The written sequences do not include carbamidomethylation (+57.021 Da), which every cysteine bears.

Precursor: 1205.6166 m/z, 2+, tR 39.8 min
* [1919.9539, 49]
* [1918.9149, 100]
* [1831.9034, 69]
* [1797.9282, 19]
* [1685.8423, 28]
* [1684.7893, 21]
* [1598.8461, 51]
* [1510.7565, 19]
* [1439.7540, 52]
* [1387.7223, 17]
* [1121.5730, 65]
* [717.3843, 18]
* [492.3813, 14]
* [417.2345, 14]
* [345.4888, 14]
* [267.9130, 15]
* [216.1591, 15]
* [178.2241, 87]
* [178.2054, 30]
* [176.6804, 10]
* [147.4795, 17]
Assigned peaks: 717.3843 is y7 | 1439.7540 is y15 | 1121.5730 is y23++ | 1510.7565 is z16 | 1831.9034 is z19 | 1918.9149 is z20 | 1797.9282 is c19 | 1685.8423 is z18+H
Proposed sequence: APPPLSFSSSPPSPASSVSLNQGAK
Confidence in the match: 90%
Close rivals: none
Mods: none | Chemical formula: C106H168N28O36 | Calculated monoisotopic mass: 2409.2176 Da | Precursor mass error: +0.4 ppm | Matched intensity: 51% | Bond coverage: 7 of 24 | Observed mass: 2409.219 Da | Order taken from the database: A1-P2, P3-L5, F7-S9, P11-V18, L20-K25

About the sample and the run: The sample: run type: standard; material: synthetic tryptic peptide pool. MS/MS on Orbitrap Fusion ETD, fragmentation by EThcD. Source: synthetic peptides.